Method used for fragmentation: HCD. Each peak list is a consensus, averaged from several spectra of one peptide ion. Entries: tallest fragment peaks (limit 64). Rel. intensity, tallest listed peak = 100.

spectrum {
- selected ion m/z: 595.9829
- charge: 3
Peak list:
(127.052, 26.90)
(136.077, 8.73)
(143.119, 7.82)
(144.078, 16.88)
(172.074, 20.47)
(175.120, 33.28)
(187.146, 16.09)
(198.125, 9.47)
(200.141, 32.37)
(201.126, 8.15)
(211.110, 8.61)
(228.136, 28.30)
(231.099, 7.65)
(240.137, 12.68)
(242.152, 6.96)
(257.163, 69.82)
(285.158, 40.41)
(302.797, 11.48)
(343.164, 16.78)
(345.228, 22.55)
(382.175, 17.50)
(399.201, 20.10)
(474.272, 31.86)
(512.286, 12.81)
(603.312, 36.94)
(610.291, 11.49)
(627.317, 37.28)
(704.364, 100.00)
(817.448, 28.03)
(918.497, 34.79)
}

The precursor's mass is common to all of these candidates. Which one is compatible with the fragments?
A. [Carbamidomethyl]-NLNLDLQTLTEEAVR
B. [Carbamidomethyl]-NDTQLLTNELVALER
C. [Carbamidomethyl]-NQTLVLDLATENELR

Chosen: A ([Carbamidomethyl]-NLNLDLQTLTEEAVR).

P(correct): 99%
Marked peaks:
144.078	a(1)
172.074	b(1)
175.120	y(1)
200.141	int. LN-28
228.136	int. LN
231.099	int. TE
242.152	int. LQ
257.163	a(2)
285.158	b(2)
343.164	int. NLD
345.228	y(3)
382.175	b(3)-17
399.201	b(3)
474.272	y(4)
512.286	b(4)
603.312	y(5)
610.291	b(5)-17
627.317	b(5)
704.364	y(6)
817.448	y(7)
918.497	y(8)